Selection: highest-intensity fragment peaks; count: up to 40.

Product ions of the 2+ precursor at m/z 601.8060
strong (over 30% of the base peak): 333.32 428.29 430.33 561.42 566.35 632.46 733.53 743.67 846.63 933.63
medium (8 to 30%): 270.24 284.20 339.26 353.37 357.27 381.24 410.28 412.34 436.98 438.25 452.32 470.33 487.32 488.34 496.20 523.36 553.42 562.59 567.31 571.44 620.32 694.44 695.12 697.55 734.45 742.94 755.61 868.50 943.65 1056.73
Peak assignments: b2 270.24; b3-H2O 339.26; b3 357.27; b4-H2O 452.32; b4 470.33; b5-H2O 553.42; y5 561.42; y5 isotope 562.59; b5 571.44; y6 632.46; y7 733.53; y7 isotope 734.45; b7 743.67; y8 846.63; y9 933.63
Top hit: (+26.02)-NESLTATDGLR, probability 85%
Modified residues: an acetaldehyde adduct on the N-terminus
Calculated monoisotopic mass: 1201.5939 Da
Taxon: Homo sapiens
Observed mass: 1201.597 Da

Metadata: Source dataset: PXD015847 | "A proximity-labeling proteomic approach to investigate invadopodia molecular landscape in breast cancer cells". organism=Homo sapiens. Recorded for this sample: strain: MDA-MB-231; material: cells; extract: avidin pulldown of biotinylated proteins. Digestion: trypsin. Data were collected on LTQ Orbitrap Velos. Fragments were measured at unit resolution, so match them within 0.5 m/z.